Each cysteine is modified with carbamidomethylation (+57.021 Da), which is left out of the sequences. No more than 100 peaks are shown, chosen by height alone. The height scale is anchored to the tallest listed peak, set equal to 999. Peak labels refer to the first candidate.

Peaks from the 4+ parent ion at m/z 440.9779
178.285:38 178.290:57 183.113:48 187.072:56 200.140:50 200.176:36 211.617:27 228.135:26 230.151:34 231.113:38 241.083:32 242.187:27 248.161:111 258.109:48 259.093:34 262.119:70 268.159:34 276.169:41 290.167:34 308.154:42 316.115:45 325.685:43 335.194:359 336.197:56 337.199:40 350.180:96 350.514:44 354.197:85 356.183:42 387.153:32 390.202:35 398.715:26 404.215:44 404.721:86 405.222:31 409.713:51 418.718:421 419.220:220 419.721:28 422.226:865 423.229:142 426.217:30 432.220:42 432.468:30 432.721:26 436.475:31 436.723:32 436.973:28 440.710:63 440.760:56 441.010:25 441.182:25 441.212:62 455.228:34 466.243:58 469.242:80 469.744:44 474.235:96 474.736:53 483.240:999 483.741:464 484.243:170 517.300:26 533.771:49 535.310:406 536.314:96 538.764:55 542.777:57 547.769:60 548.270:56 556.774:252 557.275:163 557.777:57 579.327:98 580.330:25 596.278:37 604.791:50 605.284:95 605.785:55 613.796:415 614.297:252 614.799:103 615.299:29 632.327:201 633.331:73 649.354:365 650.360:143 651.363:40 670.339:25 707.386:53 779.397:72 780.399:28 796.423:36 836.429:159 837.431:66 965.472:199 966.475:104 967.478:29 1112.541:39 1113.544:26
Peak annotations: 483.240 = b9++, 422.226 = y4, 483.741 = b9++ isotope, 418.718 = b8++, 613.796 = b11++, 535.310 = y5, 649.354 = y6, 335.194 = y3, 614.297 = b11++ isotope, 556.774 = b10++, 419.220 = b8++ isotope, 632.327 = y6-NH3, 965.472 = b9, 484.243 = b9++ 2nd isotope, 557.275 = b10++ isotope, 836.429 = b8, 650.360 = y6 isotope, 423.229 = y4 isotope, 248.161 = y2, 966.475 = b9 isotope, 614.799 = b11++ 2nd isotope, 579.327 = b5, 474.235 = b9-H2O++, 536.314 = y5 isotope, 605.284 = b11-NH3++, 354.197 = b7++, 633.331 = y6-NH3 isotope, 779.397 = y7-NH3, 262.119 = internal-FN, 837.431 = b8 isotope, 547.769 = b10-H2O++, 466.243 = b4, 557.777 = b10++ 2nd isotope, 548.270 = b10-H2O++ isotope, 336.197 = y3 isotope, 187.072 = internal-GE, 605.785 = b11-NH3++ isotope, 707.386 = b7, 474.736 = b9-H2O++ isotope, 409.713 = b8-H2O++, 200.140 = b2, 604.791 = b11-H2O++, 258.109 = internal-AGE, 183.113 = b2-NH3, 316.115 = internal-GEE, 404.215 = y4-H2O, 325.685 = b6++, 651.363 = y6 2nd isotope, 1112.541 = b10, 796.423 = y7, 390.202 = y7-NH3++, 290.167 = b5++, 268.159 = y5++, 259.093 = internal-EE, 230.151 = y2-H2O, 241.083 = internal-EE-H2O, 387.153 = internal-AGEE, 436.723 = prec-NH3++++, 436.475 = prec-H2O++++, 967.478 = b9 2nd isotope, 615.299 = b11++ 3rd isotope, 436.973 = prec-NH3++++ isotope, 419.721 = b8++ 2nd isotope, 780.399 = y7-NH3 isotope, 211.617 = y4++, 398.715 = y7++, 517.300 = y5-H2O, 1113.544 = b10 isotope, 228.135 = internal-NL, 670.339 = b12++, 580.330 = b5 isotope
Suggested sequence: KAHEIAGEEFNLSSTK [0.99]
Modifications: none
Molecular formula: C76H121N21O27
Calculated monoisotopic mass: 1759.8741 Da
Precursor mass error: +4.8 ppm
Share of listed intensity explained: 87%
Bonds covered: 12 of 15
Source protein: DNA polymerase I (polA, P00582)
Residues: 569-584
Organism: Escherichia coli
Order taken from the database: K1-A2, H3-E4, T15-K16

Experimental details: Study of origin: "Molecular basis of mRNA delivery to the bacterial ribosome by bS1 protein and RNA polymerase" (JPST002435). The sample was taken from Escherichia coli. The sample: fraction: peptide SEC fraction 10. Cleaved with trypsin. Mass spectrometer Orbitrap Fusion Lumos, fragmentation HCD.